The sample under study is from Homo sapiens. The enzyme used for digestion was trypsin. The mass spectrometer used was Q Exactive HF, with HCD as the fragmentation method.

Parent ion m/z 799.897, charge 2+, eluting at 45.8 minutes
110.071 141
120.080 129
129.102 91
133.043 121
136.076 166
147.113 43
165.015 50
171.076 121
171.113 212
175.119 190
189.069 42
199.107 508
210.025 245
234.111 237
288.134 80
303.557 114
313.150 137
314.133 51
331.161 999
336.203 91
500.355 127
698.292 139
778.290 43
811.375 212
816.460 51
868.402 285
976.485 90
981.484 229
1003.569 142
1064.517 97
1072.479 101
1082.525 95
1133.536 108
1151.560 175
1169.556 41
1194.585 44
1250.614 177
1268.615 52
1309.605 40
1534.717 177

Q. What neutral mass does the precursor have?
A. 1597.779 Da, where the mass equals 2 times (m/z − 1.00728).

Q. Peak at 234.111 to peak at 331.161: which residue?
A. The observed gap, 97.050, agrees with the residue mass of proline (P), 97.053.

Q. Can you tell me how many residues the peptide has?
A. Its length is 15 residues.

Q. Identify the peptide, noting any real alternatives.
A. VVHC(cam)SDLGLTSVPTN
Confidence: confident
Alternatives: none

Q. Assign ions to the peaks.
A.
m/z 234.111: y2
m/z 331.161: y3
m/z 336.203: b3
m/z 698.292: b6
m/z 811.375: b7
m/z 868.402: b8
m/z 981.484: b9
m/z 1082.525: b10
m/z 1169.556: b11
m/z 1268.615: b12
m/z 313.150: y3-H2O
m/z 314.133: y3-NH3
m/z 1064.517: b10-H2O
m/z 1151.560: b11-H2O
m/z 1250.614: b12-H2O
m/z 171.113: int. LG
m/z 199.107: int. PT
m/z 110.071: imm H
m/z 133.043: imm C(cam)

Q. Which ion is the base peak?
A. The ion y3 gives the peak at m/z 331.161; it corresponds to the last 3 residues (PTN), charge 1+.

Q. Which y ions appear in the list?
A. y2 and y3.

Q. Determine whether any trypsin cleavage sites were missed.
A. The peptide contains none.

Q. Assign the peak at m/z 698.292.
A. m/z 698.292 corresponds to b6, i.e. the first 6 residues (VVHCSD), charge 1+.